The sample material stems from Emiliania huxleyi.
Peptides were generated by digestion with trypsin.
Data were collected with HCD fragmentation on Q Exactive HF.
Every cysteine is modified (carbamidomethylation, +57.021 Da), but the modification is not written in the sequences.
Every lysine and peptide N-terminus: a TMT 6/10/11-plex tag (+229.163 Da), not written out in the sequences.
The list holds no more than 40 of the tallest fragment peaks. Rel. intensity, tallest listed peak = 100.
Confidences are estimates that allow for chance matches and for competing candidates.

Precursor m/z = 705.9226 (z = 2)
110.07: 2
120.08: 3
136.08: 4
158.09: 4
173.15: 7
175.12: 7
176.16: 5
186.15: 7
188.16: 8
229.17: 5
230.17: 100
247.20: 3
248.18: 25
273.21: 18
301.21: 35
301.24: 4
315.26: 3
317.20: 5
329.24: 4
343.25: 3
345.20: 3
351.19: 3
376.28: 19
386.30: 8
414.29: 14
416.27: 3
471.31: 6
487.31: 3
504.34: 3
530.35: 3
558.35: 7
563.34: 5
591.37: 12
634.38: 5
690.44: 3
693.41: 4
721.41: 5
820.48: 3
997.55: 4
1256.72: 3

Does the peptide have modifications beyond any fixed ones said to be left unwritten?
No, nothing to report.

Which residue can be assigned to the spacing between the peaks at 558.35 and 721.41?
Delta = 163.06; match: tyrosine (Y) (residue mass 163.06).

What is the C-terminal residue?
That is lysine (K).

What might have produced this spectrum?
AIGSYVSQK (firm, 99%)

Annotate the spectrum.
y1 376.28
y2 504.34
y3 591.37
y4 690.44
y7 997.55
b1 301.21
b2 414.29
b3 471.31
b4 558.35
b5 721.41
b6 820.48
y2-NH3 487.31
a1 273.21
a2 386.30
a4 530.35
a5 693.41
imm. Y 136.08
whole tag 230.17

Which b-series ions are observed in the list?
b1, b2, b3, b4, b5 and b6.

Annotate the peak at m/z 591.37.
Peak at m/z 591.37, assigned y3: the last 3 residues (SQK), charge 1+.

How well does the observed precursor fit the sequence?
Taking 705.9215 as the calculated m/z, the error equals +1.6 ppm.